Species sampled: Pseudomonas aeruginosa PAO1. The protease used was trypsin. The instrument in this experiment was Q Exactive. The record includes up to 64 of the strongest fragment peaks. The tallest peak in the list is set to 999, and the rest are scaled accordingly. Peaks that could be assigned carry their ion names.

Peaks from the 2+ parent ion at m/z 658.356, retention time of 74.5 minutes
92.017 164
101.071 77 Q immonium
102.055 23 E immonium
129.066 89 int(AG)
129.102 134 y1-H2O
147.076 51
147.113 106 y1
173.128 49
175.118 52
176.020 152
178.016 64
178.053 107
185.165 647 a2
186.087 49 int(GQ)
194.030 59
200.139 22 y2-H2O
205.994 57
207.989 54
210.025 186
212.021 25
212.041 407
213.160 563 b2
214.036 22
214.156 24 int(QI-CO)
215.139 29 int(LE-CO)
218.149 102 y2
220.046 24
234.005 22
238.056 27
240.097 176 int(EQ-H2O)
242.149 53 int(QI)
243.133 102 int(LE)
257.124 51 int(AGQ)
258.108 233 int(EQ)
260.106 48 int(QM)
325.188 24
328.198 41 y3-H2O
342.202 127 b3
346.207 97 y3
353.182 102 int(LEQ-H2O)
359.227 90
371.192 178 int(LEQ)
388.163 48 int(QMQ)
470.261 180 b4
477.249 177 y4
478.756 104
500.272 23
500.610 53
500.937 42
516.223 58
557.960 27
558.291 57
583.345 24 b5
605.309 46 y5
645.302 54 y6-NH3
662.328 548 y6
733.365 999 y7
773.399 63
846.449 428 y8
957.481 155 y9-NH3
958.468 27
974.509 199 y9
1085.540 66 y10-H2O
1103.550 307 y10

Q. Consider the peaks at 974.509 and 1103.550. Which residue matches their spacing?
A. The distance between the peaks is 129.041, which fits the residue mass of glutamate (E), 129.043.

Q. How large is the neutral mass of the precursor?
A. The neutral mass is 1314.697 Da, from (m/z − 1.00728) × 2.

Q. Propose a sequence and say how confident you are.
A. VLEQIAGQMQAK [99%]